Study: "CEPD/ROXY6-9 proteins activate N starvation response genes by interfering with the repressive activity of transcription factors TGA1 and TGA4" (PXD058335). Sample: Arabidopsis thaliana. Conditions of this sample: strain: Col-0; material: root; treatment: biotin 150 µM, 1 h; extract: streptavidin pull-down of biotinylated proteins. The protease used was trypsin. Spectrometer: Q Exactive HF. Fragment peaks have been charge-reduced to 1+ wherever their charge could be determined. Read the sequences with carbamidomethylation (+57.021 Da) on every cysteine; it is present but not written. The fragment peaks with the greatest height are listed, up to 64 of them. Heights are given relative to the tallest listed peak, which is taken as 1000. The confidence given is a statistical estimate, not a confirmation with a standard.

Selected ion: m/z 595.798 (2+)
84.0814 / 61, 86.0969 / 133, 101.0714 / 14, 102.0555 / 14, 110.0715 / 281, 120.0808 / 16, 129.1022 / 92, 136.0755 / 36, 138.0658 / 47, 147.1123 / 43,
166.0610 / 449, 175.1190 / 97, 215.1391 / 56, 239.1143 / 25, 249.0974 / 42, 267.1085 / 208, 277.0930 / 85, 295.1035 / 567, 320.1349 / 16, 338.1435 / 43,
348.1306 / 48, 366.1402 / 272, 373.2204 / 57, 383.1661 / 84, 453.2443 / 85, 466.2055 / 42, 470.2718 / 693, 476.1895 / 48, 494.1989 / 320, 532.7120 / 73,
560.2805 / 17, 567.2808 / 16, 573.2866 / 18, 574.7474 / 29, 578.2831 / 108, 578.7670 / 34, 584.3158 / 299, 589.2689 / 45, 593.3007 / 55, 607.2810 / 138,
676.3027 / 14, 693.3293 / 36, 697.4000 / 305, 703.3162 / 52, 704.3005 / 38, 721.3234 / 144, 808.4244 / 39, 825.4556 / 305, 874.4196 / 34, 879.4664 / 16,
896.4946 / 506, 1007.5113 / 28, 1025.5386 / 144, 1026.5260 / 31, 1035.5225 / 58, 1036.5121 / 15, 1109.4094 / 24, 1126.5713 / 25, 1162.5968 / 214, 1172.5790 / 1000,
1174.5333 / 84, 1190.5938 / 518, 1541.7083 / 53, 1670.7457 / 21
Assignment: (fo)-HEAQLNPPTR (85%) or something unlisted (15%)
Formula: C50H79N17O17 | Monoisotopic mass: 1189.5840 Da | Share of listed intensity explained: 72% | Cleavages seen: 8 of 9 | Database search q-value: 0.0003 | Neutral mass: 1189.581 Da | Residues whose order the peaks leave open: P8-T9
Peak assignments:
84.0814 / 61 <none>, 86.0969 / 133 <L/I immonium>, 101.0714 / 14 <Q immonium>, 102.0555 / 14 <E immonium>, 110.0715 / 281 <H immonium>, 120.0808 / 16 <none>, 129.1022 / 92 <none>, 136.0755 / 36 <none>, 138.0658 / 47 <a1>, 147.1123 / 43 <none>,
166.0610 / 449 <b1>, 175.1190 / 97 <y1>, 215.1391 / 56 <none>, 239.1143 / 25 <none>, 249.0974 / 42 <none>, 267.1085 / 208 <a2>, 277.0930 / 85 <b2-H2O>, 295.1035 / 567 <b2>, 320.1349 / 16 <none>, 338.1435 / 43 <a3>,
348.1306 / 48 <b3-H2O>, 366.1402 / 272 <b3>, 373.2204 / 57 <y3>, 383.1661 / 84 <none>, 453.2443 / 85 <y4-NH3>, 466.2055 / 42 <a4>, 470.2718 / 693 <y4>, 476.1895 / 48 <b4-H2O>, 494.1989 / 320 <b4>, 532.7120 / 73 <none>,
560.2805 / 17 <none>, 567.2808 / 16 <none>, 573.2866 / 18 <none>, 574.7474 / 29 <none>, 578.2831 / 108 <none>, 578.7670 / 34 <none>, 584.3158 / 299 <y5>, 589.2689 / 45 <b5-H2O>, 593.3007 / 55 <none>, 607.2810 / 138 <b5>,
676.3027 / 14 <none>, 693.3293 / 36 <a6>, 697.4000 / 305 <y6>, 703.3162 / 52 <b6-H2O>, 704.3005 / 38 <b6-NH3>, 721.3234 / 144 <b6>, 808.4244 / 39 <y7-NH3>, 825.4556 / 305 <y7>, 874.4196 / 34 <none>, 879.4664 / 16 <y8-NH3>,
896.4946 / 506 <y8>, 1007.5113 / 28 <none>, 1025.5386 / 144 <y9>, 1026.5260 / 31 <none>, 1035.5225 / 58 <none>, 1036.5121 / 15 <none>, 1109.4094 / 24 <none>, 1126.5713 / 25 <none>, 1162.5968 / 214 <none>, 1172.5790 / 1000 <none>,
1174.5333 / 84 <none>, 1190.5938 / 518 <p>, 1541.7083 / 53 <none>, 1670.7457 / 21 <none>